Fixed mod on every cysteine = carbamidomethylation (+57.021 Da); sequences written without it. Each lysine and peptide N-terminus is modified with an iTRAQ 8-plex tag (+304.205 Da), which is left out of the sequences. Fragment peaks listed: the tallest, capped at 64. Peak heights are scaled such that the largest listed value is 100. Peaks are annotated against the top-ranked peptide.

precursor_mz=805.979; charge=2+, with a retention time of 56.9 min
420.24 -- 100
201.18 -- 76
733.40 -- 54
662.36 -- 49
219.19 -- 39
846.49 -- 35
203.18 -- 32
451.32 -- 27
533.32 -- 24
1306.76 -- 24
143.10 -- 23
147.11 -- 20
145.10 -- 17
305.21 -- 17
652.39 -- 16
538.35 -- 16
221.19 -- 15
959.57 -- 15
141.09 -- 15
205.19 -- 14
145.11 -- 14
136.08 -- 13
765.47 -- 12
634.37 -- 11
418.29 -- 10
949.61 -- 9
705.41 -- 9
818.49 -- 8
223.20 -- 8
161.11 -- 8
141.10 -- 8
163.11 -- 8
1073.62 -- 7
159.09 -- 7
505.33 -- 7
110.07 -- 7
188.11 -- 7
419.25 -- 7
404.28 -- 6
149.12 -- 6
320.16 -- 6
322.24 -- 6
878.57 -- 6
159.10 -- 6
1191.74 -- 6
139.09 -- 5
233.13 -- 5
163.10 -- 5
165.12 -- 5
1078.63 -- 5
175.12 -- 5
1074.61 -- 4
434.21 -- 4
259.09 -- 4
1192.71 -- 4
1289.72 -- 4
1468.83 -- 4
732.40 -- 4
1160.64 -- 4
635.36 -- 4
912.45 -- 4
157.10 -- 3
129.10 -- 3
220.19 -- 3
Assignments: 305.21 [cleaved tag] | 420.24 [b_1] | 451.32 [y_1] | 505.33 [a_2] | 533.32 [b_2] | 538.35 [y_2] | 634.37 [a_3] | 635.36 [y_3-NH3] | 652.39 [y_3] | 662.36 [b_3] | 705.41 [a_4] | 733.40 [b_4] | 765.47 [y_4] | 818.49 [a_5] | 846.49 [b_5] | 878.57 [y_5] | 949.61 [y_6] | 959.57 [b_6] | 1073.62 [b_7] | 1078.63 [y_7] | 1160.64 [b_8] | 1191.74 [y_8]
Hits: {"DLEALLNSK": "99%"}
PTMs: only the fixed ones | Chemical formula: C57[13C]14H123N17[15N]2O22 | Theoretical neutral mass: 1609.9500 Da | Bonds covered: 8 of 8 | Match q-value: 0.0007 | From protein: Prelamin-A/C (LMNA, P02545) | Residues: 136-144 | Organism: Homo sapiens | Measured neutral mass: 1609.943 Da | Stretches of unproven order: none

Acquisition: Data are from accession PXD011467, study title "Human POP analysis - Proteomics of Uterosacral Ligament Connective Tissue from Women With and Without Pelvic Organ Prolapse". Biological source: Homo sapiens. Tissue ground in liquid nitrogen, extracted in SDS/DTT/Tris buffer at 95 °C with sonication, tryptic digestion, iTRAQ labelling, LC-MS/MS on a Q Exactive. Experimental condition: material: uterosacral ligament connective tissue. Digestion was done with trypsin. Instrument of acquisition: Q Exactive.